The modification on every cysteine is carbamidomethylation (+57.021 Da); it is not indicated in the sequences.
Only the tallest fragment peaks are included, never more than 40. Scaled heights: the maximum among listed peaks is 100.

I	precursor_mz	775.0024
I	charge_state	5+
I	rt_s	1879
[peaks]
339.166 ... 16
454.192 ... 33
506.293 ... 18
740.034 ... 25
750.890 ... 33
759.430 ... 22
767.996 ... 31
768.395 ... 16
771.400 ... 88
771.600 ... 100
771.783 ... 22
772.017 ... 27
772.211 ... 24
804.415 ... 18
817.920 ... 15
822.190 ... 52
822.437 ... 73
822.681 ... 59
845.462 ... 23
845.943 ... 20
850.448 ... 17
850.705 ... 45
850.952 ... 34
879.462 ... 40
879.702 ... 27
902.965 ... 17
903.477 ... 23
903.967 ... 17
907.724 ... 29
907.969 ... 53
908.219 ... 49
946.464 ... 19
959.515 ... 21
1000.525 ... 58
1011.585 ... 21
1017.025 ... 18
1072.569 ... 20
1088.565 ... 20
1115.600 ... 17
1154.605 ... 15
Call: ELNDIASKPSQEHIFKVEDFDALKDIQNQLKEK as its M+1 isotope
Chance of being right: 0.30
Competing matches: ELNDIASKPSQ[Deamidated]EHIFKVEDFDALKDIQNQLKEK (0.25)
Ions assigned (top candidate):
- 759.430: y(6)
- 1115.600: y(9)
- 845.462: y(14)^2
- 902.965: y(15)^2
- 1017.025: y(17)^2
- 1154.605: y(19)^2
- 1000.525: y(25)^3
- 1072.569: y(18)-NH3^2
- 339.166: b(3)-H2O
- 454.192: b(4)-H2O
- 771.400: p-NH3^5
- 771.600: p-NH3^5 isotope

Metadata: The sample derives from Homo sapiens. The study asks which proteins human primary monocyte-derived macrophages secrete in extracellular vesicles during influenza A virus infection. Vesicles were isolated from macrophage culture supernatants and analysed by LC-MS/MS. Conditions of this sample: material: extracellular vesicles from monocyte-derived macrophages. The proteins were cleaved with trypsin. For these spectra the fragmentation method was HCD.